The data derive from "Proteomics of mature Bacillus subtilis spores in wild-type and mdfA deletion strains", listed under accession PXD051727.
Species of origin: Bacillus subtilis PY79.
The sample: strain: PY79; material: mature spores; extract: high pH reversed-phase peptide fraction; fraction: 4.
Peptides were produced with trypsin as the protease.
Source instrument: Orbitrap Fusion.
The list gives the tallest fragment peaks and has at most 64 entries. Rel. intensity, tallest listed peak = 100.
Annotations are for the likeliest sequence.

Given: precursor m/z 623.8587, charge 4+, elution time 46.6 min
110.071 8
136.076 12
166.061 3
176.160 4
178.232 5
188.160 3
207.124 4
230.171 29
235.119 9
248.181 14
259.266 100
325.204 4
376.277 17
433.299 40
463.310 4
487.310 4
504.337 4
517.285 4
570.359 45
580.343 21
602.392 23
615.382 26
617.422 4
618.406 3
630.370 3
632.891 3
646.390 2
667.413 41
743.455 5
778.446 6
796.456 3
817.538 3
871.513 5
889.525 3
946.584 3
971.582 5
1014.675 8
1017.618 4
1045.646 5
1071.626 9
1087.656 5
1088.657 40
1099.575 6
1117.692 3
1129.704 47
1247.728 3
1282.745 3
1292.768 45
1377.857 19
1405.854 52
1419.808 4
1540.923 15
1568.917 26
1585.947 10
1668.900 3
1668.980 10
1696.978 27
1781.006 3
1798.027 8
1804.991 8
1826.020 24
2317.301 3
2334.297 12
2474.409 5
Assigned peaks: 110.071 is imm(H), 136.076 is imm(Y), 207.124 is internal PH-CO, 230.171 is whole tag, 235.119 is internal PH, 376.277 is y1, 433.299 is y2, 487.310 is b2, 570.359 is y3, 667.413 is y4, 778.446 is y5-H2O, 796.456 is y5, 1014.675 is b5, 1129.704 is b6, 1292.768 is b7, 1377.857 is a8, 1405.854 is b8, 1540.923 is a9, 1568.917 is b9, 1668.980 is a10, 1696.978 is b10, 1798.027 is a11, 1826.020 is b11
Proposed sequence: (+229.16)-KEGLK(+229.16)DYLYQEPHGK(+229.16) (good) or K(+229.16)EGLK(+229.16)DYLYQEPHGK(+229.16) (speculative)
The fragments leave the site open.
Elemental formula: C106[13C]12H185N24[15N]3O31
Calculated mass: 2491.4043 Da
Precursor error: +0.5 ppm
Intensity explained: 57%
Order not fixed by the main ion series: K1-E2, G3-K5